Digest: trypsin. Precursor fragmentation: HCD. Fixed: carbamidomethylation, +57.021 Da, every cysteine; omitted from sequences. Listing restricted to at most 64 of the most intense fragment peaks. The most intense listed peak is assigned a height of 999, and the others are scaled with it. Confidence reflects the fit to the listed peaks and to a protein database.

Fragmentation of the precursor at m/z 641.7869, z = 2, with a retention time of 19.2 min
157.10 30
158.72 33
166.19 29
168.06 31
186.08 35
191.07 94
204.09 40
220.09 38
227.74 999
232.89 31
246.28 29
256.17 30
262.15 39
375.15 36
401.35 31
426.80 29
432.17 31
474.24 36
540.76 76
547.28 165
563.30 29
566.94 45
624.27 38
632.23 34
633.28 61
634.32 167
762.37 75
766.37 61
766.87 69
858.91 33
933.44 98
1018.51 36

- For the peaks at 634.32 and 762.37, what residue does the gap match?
  Delta = 128.05; match: glutamine (Q) (residue mass 128.06).

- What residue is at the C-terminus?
  That is arginine (R).

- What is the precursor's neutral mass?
  Neutral mass: 1281.559 Da; formula: (m/z − 1.00728) × 2.

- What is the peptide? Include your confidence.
  SDFGNQSPSTSR
Conf.: 99%

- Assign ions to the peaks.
    262.15 y2
  547.28 y5
  634.32 y6
  762.37 y7
  933.44 y9
  540.76 y10(2+)
  632.23 b6-17
  633.28 precursor-17(2+)